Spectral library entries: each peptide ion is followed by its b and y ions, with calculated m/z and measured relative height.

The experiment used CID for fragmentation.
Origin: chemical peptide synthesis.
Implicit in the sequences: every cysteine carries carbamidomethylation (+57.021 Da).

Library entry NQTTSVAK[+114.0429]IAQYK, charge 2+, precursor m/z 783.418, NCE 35
243.109 <0.10>[b2] 310.176 <0.13>[y2]
344.156 <0.06>[b3] 432.751 <0.01>[y6++]
438.235 <0.10>[y3] 445.204 <0.08>[b4]
468.269 <0.05>[y7++] 472.743 <0.06>[b8++]
509.272 <0.47>[y4] 517.803 <0.04>[y8++]
529.285 <0.01>[b9++] 532.236 <0.07>[b5]
561.319 <0.04>[y9++] 564.804 <0.20>[b10++]
622.356 <0.38>[y5] 628.833 <0.18>[b11++]
631.305 <0.16>[b6] 662.367 <0.37>[y11++]
702.342 <0.31>[b7] 710.365 <1.00>[b12++]
726.396 <0.70>[y12++] 864.494 <0.28>[y6]
935.531 <0.48>[y7] 944.480 <0.10>[b8]
1034.599 <0.17>[y8] 1057.564 <0.19>[b9]
1121.631 <0.30>[y9] 1128.601 <0.14>[b10]
1222.679 <0.36>[y10] 1256.659 <0.18>[b11]
1323.727 <0.28>[y11] 1419.723 <0.08>[b12]

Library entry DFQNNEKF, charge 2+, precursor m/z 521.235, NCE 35
166.086 <0.07>[y1] 263.103 <1.00>[b2]
269.137 <0.02>[y4++] 294.181 <0.07>[y2]
390.188 <0.10>[y6++] 391.161 <0.02>[b3]
423.224 <0.02>[y3] 438.696 <0.07>[b7++]
463.722 <0.03>[y7++] 537.267 <0.02>[y4]
619.247 <0.02>[b5] 651.310 <0.10>[y5]
748.290 <0.11>[b6] 779.368 <0.14>[y6]
876.385 <0.13>[b7]

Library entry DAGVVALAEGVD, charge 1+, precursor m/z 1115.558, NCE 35
513.267 <0.02>[b6] 603.298 <0.02>[y6]
626.351 <0.07>[b7] 674.336 <0.02>[y7]
697.388 <0.10>[b8] 773.404 <0.01>[y8]
826.430 <0.21>[b9] 883.452 <0.30>[b10]
982.520 <1.00>[b11] 1000.531 <0.02>[y11]

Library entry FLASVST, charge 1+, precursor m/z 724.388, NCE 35
261.160 <0.06>[b2] 332.197 <0.09>[b3]
393.198 <0.06>[y4] 419.229 <0.14>[b4]
464.235 <0.08>[y5] 518.297 <1.00>[b5]
577.319 <0.05>[y6] 605.329 <0.31>[b6]

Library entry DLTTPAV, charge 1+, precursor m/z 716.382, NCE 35
286.176 <1.00>[y3] 330.166 <0.01>[b3]
387.224 <0.12>[y4] 431.214 <0.11>[b4]
488.271 <0.10>[y5] 528.266 <0.04>[b5]
599.304 <0.26>[b6]

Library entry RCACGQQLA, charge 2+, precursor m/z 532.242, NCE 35
203.139 <0.03>[y2] 331.198 <0.02>[y3]
388.176 <0.02>[b3] 431.176 <0.09>[b7++]
487.718 <1.00>[b8++] 516.278 <0.02>[y5]
548.207 <0.03>[b4] 676.308 <0.02>[y6]
733.287 <0.04>[b6] 861.345 <0.10>[b7]

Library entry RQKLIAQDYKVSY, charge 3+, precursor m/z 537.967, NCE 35
182.081 <0.14>[y1] 263.677 <0.04>[b4++]
269.113 <0.28>[y2] 285.167 <0.12>[b2]
320.219 <0.07>[b5++] 330.174 <0.12>[y5++]
355.737 <0.10>[b6++] 368.182 <0.07>[y3]
387.687 <0.03>[y6++] 413.262 <0.12>[b3]
419.767 <0.18>[b7++] 451.716 <0.05>[y7++]
477.280 <0.23>[b8++] 487.235 <0.05>[y8++]
496.277 <0.09>[y4] 526.346 <0.66>[b4]
543.777 <0.02>[y9++] 558.812 <0.12>[b9++]
600.319 <0.14>[y10++] 622.859 <0.61>[b10++]
639.430 <0.23>[b5] 659.340 <0.34>[y5]
664.366 <0.20>[y11++] 672.393 <1.00>[b11++]
710.467 <0.14>[b6] 715.909 <0.41>[b12++]
728.396 <0.02>[y12++] 774.367 <0.26>[y6]
838.526 <0.03>[b7] 902.425 <0.09>[y7]
953.553 <0.06>[b8] 973.463 <0.13>[y8]
1086.547 <0.01>[y9] 1116.616 <0.03>[b9]

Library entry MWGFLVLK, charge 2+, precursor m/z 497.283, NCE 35
260.197 <0.02>[y2] 318.127 <0.35>[b2]
359.265 <0.01>[y3] 375.149 <0.02>[b3]
431.763 <0.03>[y7++] 472.349 <0.02>[y4]
619.418 <0.03>[y5] 676.439 <1.00>[y6]
734.369 <0.02>[b6] 847.453 <0.02>[b7]
862.519 <0.27>[y7]